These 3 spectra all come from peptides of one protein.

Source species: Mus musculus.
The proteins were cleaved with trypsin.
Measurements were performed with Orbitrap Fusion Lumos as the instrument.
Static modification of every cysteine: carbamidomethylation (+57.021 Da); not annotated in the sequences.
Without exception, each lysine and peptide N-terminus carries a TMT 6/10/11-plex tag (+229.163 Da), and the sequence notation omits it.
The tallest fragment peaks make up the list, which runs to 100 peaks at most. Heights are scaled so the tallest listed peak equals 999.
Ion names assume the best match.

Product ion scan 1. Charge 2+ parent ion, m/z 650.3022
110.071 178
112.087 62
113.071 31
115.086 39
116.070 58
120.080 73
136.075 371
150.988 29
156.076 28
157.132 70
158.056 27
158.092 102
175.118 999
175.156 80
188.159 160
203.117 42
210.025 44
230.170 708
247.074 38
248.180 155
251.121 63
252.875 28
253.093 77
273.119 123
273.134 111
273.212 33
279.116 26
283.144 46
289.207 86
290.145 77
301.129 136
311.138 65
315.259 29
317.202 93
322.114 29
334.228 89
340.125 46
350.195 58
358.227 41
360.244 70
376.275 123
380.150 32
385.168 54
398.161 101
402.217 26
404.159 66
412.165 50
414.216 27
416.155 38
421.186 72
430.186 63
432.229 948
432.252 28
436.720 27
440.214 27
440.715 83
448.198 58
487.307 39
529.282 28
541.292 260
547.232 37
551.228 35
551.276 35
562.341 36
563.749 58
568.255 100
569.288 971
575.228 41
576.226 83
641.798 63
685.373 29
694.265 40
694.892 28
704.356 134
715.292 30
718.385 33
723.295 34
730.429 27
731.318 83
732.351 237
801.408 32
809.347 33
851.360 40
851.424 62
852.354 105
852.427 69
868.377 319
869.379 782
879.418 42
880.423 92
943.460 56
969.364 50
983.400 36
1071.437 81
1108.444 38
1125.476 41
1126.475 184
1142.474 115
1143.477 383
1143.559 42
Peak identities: 110.071 is H immonium, 112.087 is R-NH3 immonium, 120.080 is F immonium, 136.075 is Y immonium, 158.092 is y1-NH3, 175.118 is y1, 230.170 is cleaved tag, 247.074 is internal MD, 251.121 is internal FM-CO, 253.093 is internal DH, 273.119 is y2-NH3, 273.134 is internal HY-CO, 279.116 is internal FM, 283.144 is internal YF-CO, 289.207 is a1, 290.145 is y2, 301.129 is internal HY, 311.138 is internal YF, 317.202 is b1, 404.159 is y3-NH3, 414.216 is b2-H2O, 416.155 is internal DHY, 421.186 is y3, 432.229 is b2, 440.214 is b5(2+), 448.198 is internal HYF, 541.292 is a3, 551.228 is y4-NH3, 551.276 is b3-H2O, 568.255 is y4, 569.288 is b3, 704.356 is a4, 731.318 is y5, 732.351 is b4, 851.424 is a5, 868.377 is y6, 879.418 is b5, 983.400 is y7, 1125.476 is b7
Peptide call: SDHYFMDR
P(correct): 99%
Next best: none

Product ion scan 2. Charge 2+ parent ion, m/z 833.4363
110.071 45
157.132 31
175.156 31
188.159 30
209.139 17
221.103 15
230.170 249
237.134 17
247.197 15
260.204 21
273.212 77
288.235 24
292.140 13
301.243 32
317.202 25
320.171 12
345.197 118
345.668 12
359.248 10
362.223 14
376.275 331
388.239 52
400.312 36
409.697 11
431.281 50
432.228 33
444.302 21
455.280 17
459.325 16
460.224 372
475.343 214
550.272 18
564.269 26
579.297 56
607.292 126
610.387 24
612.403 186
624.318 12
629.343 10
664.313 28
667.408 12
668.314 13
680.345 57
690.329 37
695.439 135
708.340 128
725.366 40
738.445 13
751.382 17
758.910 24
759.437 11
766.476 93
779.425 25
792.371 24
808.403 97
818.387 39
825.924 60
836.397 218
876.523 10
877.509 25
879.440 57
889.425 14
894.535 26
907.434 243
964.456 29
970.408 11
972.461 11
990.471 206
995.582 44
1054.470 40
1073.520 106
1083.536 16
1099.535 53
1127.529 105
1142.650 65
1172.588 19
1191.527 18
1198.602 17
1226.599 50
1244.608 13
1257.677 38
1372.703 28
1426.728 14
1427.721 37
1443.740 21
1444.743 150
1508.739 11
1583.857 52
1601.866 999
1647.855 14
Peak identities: 110.071 is H immonium, 230.170 is cleaved tag, 317.202 is a1, 345.197 is b1, 359.248 is y1-NH3, 376.275 is y1, 432.228 is a2, 460.224 is b2, 475.343 is y2, 579.297 is a3, 607.292 is b3, 612.403 is y3, 680.345 is a4, 690.329 is b4-H2O, 695.439 is y4-CH4SO, 708.340 is b4, 759.437 is y4, 766.476 is y5-CH4SO, 808.403 is a5, 818.387 is b5-H2O, 836.397 is b5, 879.440 is a6, 889.425 is b6-H2O, 894.535 is y6-CH4SO, 907.434 is b6, 990.471 is b7-CH4SO, 995.582 is y7-CH4SO, 1054.470 is b7, 1127.529 is b8-CH4SO, 1142.650 is y8-CH4SO, 1191.527 is b8, 1226.599 is b9-CH4SO, 1257.677 is y9-CH4SO
Peptide call: DDFTQAM[Oxidation]HVK
P(correct): 99%
Next best: none

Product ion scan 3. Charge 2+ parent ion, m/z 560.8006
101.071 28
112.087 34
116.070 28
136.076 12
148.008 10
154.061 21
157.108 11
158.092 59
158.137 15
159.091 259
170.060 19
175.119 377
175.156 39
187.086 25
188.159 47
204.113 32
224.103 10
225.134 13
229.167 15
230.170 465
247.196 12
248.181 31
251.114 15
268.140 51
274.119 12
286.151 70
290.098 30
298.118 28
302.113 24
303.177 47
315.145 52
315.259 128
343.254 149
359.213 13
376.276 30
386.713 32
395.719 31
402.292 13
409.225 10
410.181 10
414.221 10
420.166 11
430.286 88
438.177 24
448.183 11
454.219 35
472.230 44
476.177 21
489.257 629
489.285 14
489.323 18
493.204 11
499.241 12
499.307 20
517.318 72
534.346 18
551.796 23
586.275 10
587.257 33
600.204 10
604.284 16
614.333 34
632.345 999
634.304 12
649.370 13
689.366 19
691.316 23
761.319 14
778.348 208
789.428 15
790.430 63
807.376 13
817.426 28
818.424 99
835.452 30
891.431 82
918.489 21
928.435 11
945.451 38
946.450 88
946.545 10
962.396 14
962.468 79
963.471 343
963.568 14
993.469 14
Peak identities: 101.071 is Q immonium, 112.087 is R-NH3 immonium, 157.108 is y1-H2O, 158.092 is y1-NH3, 159.091 is W immonium, 175.119 is y1, 230.170 is cleaved tag, 274.119 is internal DW-CO, 286.151 is y2-NH3, 290.098 is internal SSD, 302.113 is internal DW, 303.177 is y2, 315.145 is internal WQ, 315.259 is a1, 343.254 is b1, 402.292 is a2, 430.286 is b2, 472.230 is y3-NH3, 476.177 is internal SSDW, 489.257 is y3, 489.323 is a3, 499.307 is b3-H2O, 517.318 is b3, 551.796 is prec-H2O(2+), 586.275 is y4-H2O, 587.257 is y4-NH3, 604.284 is y4, 614.333 is b4-H2O, 632.345 is b4, 691.316 is y5, 761.319 is y6-NH3, 778.348 is y6, 790.430 is a5, 818.424 is b5
Peptide call: ISSDWQR
P(correct): 99%
Next best: none

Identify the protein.
Leucine-rich PPR motif-containing protein, mitochondrial (Lrpprc, Q6PB66).

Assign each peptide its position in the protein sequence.
SDHYFMDR (295-302), ISSDWQR (966-972), DDFTQAMHVK (1080-1089).

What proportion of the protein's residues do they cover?
That is 25 of 1392 residues, so 2%.